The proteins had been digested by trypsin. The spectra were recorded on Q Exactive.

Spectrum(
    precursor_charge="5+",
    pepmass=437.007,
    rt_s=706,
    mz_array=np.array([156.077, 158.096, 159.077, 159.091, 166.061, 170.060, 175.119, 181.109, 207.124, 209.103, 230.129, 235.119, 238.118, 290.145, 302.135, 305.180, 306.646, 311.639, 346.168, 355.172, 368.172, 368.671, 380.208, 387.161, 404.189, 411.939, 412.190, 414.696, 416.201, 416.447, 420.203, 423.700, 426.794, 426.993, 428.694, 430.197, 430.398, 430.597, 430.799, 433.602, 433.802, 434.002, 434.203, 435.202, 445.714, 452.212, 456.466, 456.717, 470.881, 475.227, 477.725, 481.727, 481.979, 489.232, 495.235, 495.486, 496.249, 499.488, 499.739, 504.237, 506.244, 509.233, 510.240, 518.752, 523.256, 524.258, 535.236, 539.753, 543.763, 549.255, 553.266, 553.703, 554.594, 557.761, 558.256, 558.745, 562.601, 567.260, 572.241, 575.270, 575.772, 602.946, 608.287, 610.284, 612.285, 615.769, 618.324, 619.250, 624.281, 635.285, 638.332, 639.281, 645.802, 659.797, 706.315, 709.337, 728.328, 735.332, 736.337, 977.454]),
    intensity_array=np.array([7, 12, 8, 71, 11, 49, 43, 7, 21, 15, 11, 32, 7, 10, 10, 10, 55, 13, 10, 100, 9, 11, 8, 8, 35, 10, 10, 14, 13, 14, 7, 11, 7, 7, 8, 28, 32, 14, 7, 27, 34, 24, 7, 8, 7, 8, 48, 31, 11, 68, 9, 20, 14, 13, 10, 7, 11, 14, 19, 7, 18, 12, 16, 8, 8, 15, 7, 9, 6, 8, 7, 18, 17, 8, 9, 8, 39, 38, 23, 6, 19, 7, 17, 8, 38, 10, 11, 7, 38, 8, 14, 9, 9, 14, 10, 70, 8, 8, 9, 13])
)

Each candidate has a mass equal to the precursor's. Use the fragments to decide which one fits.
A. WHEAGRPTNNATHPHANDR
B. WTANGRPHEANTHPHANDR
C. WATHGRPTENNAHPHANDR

Choice C (WATHGRPTENNAHPHANDR). Ion types: b and y; matched: 13 for A, 12 for B and 15 for C.

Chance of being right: 99%
Peaks accounted for:
ion	m/z
immonium W	159.091
y1	175.119
internal-AH-28	181.109
internal-HP-28	207.124
internal-AH	209.103
a2	230.129
internal-HP	235.119
y4(2+)	238.118
y2	290.145
y5(2+)	306.646
b9(3+)	346.168
y6(2+)	355.172
y3-17	387.161
y3	404.189
y7-18(2+)	414.696
y7(2+)	423.700
parent-17(5+)	433.602
parent-17(5+) isotope	433.802
parent-17(5+) 2nd isotope	434.002
parent-17(5+) 3rd isotope	434.203
b8-17(2+)	445.714
y4	475.227
b9-17(2+)	510.240
b9(2+)	518.752
b5-18	535.236
y15(3+)	562.601
b10-17(2+)	567.260
b10(2+)	575.772
y16(3+)	608.287
y5	612.285
b11-17(2+)	624.281
b12-17(2+)	659.797
y6	709.337
b13-17(2+)	728.328